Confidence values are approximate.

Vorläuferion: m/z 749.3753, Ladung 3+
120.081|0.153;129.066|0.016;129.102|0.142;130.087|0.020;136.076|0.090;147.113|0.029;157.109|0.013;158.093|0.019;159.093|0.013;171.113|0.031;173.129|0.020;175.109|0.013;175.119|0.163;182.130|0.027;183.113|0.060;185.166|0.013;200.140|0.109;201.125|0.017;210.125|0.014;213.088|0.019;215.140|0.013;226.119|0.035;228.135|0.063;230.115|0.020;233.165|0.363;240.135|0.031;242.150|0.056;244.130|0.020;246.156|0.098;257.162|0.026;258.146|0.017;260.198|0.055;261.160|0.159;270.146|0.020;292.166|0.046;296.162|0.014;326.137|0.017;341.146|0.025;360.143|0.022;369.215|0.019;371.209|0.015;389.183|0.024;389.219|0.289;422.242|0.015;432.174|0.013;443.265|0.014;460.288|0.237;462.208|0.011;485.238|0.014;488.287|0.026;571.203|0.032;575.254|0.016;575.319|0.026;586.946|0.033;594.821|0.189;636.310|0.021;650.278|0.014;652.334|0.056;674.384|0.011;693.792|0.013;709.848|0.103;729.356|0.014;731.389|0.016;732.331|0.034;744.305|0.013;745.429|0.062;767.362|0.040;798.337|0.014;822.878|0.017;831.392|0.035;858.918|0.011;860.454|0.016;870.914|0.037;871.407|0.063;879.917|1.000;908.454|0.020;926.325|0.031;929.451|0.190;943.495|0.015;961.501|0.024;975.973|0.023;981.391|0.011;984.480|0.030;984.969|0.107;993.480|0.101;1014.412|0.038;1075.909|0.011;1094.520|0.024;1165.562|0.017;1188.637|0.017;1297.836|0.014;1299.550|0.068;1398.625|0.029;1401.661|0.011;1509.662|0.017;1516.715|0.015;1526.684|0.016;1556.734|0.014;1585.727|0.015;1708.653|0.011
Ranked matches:
  FIQVPQDDDARTDAVDSVVR (0.99)
Chemical formula: C95H152N28O35
Monoisotopic mass: 2245.0975 Da
Intensity explained: 71%
Backbone bonds with an ion: 14 of 19
Protein: Staphylococcal nuclease domain-containing protein 1 (SND1, Q7KZF4)
Organism: Homo sapiens
Order not shown by the fragments: F1-I2, A10-R11, D13-A14, S17-V19
Peak identities:
m/z 120.081: F immonium
m/z 157.109: y1-H2O
m/z 158.093: y1-NH3
m/z 171.113: int. AV
m/z 175.119: y1
m/z 200.140: int. QV-CO
m/z 226.119: int. PQ
m/z 228.135: int. QV
m/z 233.165: a2
m/z 242.150: int. IQ
m/z 257.162: y2-NH3
m/z 261.160: b2
m/z 341.146: int. PQD
m/z 371.209: b3-H2O
m/z 389.219: b3
m/z 443.265: y4-NH3
m/z 460.288: y4
m/z 488.287: b4
m/z 571.203: int. PQDDD
m/z 575.319: y5
m/z 594.821: y11^2
m/z 652.334: y12^2
m/z 674.384: y6
m/z 709.848: y13^2
m/z 767.362: y14^2
m/z 822.878: y15-NH3^2
m/z 831.392: y15^2
m/z 860.454: y8
m/z 870.914: y16-H2O^2
m/z 871.407: y16-NH3^2
m/z 879.917: y16^2
m/z 929.451: y17^2
m/z 961.501: y9
m/z 984.480: y18-H2O^2
m/z 984.969: y18-NH3^2
m/z 993.480: y18^2
m/z 1188.637: y11
m/z 1401.661: y13-NH3

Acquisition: Sample from Homo sapiens. Experimental condition: clinical group: histologically normal; time: fetal; material: liver; extract: basic reversed-phase peptide fractionation; method: basic reversed-phase fractionation, LTQ Orbitrap Elite; fraction: 08. The data were collected using HCD fragmentation.